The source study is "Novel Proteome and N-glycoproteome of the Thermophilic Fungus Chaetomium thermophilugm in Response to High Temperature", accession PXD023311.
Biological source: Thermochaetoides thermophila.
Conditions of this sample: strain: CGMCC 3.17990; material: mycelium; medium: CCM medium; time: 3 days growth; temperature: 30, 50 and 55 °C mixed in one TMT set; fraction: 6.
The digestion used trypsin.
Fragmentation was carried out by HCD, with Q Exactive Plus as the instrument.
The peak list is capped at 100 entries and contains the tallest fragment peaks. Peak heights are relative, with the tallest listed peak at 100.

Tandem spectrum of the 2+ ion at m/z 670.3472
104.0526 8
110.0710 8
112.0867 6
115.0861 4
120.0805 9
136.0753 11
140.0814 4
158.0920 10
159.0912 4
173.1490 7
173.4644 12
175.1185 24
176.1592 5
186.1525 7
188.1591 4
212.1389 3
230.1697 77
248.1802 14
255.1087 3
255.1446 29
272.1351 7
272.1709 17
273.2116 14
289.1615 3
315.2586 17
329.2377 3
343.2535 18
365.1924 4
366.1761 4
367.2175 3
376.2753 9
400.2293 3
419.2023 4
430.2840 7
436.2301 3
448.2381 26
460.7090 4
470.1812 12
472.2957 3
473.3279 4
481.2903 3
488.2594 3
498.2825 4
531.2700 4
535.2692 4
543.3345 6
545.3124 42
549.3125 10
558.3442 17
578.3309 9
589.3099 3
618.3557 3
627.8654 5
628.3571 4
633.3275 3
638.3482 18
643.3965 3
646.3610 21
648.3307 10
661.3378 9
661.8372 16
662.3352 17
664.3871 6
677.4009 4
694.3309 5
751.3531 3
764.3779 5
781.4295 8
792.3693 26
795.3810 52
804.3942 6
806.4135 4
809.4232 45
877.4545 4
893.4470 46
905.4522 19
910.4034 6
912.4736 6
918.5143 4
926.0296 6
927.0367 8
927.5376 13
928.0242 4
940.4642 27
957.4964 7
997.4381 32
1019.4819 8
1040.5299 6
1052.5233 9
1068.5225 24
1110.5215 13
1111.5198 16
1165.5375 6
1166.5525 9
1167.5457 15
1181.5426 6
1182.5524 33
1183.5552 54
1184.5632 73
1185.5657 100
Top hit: [TMT6plex]-LSDTYMQPR (confidence 99%)
Mods: a TMT 6/10/11-plex tag on the N-terminus
Elemental formula: C55[13C]4H95N14[15N]O18S
Calculated mass: 1338.6805 Da
Precursor error: -0.5 ppm
Observed mass: 1338.680 Da
Order taken from the database: none
Annotation: 175.1185 y1, 272.1709 y2, 400.2293 y3, 531.2700 y4, 694.3309 y5, 795.3810 y6, 910.4034 y7, 997.4381 y8, 343.2535 b1, 430.2840 b2, 545.3124 b3, 646.3610 b4, 809.4232 b5, 940.4642 b6, 1068.5225 b7, 158.0920 y1-NH3, 255.1446 y2-NH3, 315.2586 a1, 781.4295 a5, 912.4736 a6, 1040.5299 a7, 661.3378 precursor-H2O++, 661.8372 precursor-NH3++, 104.0526 immonium M, 112.0867 immonium R-NH3, 136.0753 immonium Y, 230.1697 whole tag, 662.3352 precursor-NH3++ M+1